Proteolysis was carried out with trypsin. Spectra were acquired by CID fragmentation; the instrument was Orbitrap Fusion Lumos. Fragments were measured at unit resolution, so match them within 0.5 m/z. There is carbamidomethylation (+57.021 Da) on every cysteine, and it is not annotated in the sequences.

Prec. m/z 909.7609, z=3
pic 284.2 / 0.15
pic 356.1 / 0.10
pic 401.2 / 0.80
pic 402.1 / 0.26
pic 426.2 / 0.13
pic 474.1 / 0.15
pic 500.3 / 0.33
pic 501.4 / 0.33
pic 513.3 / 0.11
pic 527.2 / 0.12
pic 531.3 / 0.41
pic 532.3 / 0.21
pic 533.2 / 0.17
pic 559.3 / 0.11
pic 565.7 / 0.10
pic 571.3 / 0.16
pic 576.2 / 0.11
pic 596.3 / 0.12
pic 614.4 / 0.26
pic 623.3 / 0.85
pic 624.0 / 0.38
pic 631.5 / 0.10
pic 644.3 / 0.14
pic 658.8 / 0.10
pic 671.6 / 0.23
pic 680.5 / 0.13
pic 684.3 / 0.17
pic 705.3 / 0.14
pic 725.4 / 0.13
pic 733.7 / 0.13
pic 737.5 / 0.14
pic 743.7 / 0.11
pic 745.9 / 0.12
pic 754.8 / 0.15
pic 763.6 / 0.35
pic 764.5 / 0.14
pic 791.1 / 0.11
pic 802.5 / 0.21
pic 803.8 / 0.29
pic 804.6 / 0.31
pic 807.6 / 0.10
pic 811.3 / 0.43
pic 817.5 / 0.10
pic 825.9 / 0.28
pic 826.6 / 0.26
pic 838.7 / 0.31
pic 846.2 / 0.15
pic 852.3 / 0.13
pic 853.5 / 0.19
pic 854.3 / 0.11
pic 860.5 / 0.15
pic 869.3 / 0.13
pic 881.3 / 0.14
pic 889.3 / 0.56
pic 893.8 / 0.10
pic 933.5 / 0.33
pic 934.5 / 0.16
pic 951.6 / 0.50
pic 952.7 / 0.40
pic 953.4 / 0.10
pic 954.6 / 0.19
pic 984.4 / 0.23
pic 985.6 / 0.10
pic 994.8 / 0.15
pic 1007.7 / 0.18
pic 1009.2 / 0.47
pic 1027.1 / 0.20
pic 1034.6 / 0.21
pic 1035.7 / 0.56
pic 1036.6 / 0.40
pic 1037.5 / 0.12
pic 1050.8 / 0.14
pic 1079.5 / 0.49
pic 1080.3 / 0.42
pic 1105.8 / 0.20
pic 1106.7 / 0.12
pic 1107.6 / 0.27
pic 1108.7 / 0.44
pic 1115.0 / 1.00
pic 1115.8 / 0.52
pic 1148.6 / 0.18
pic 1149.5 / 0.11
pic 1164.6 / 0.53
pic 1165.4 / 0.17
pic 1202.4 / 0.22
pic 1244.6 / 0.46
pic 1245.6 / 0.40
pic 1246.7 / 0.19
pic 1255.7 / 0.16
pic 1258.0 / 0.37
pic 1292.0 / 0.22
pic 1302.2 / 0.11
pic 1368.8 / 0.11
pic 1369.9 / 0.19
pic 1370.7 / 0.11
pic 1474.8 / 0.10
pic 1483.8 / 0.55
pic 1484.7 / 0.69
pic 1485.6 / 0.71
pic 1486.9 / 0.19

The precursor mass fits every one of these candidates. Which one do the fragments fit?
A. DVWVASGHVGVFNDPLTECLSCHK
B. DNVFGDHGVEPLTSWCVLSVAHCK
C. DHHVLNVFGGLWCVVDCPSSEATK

DVWVASGHVGVFNDPLTECLSCHK, option A. Tally of matched b and y ions: 24 for A, 4 for B and 4 for C.

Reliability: 99%
Marked peaks:
401.2 b3
1035.7 y18^2
889.3 y15^2
1483.8 b14
951.6 b9
1244.6 y10
811.3 y13^2
531.3 y4
1245.6 y10 M+1
500.3 b4
933.5 y7 or b9-18
1107.6 b11
402.1 b3 M+1
571.3 b5
284.2 y2
860.5 y14^2
644.3 y5
737.5 y12^2
852.3 b8
426.2 y3-18
680.5 y11^2
1368.8 b13
791.1 b15^2